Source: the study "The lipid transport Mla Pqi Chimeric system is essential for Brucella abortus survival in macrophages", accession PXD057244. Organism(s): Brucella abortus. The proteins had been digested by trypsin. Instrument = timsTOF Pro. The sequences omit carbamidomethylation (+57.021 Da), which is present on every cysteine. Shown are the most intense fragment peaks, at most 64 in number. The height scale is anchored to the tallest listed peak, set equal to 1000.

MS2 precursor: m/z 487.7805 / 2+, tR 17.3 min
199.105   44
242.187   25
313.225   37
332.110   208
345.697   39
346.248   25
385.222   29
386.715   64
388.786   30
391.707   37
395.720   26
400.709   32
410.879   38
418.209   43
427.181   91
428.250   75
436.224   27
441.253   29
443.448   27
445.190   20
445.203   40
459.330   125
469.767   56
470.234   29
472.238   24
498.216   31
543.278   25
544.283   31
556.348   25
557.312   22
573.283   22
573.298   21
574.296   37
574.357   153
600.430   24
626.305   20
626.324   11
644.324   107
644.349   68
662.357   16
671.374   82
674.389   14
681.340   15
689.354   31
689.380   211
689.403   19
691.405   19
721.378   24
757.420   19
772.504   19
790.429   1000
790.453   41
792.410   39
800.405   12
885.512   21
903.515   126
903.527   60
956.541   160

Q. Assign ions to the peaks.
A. 346.248 y3; 459.330 y4; 574.357 y5; 689.380 y6; 790.429 y7; 395.720 y7(2+); 903.515 y8; 757.420 b7; 556.348 y5-H2O; 671.374 y6-H2O; 386.715 y7-H2O(2+); 885.512 y8-H2O; 498.216 b5-H2O; 242.187 int(LK); 313.225 int(LKA); 332.110 int(TDD); 428.250 int(DLKA); 472.238 int(DDLK)

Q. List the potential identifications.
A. ALTDDLKAK
Match confidence: 0.99
Runners-up: none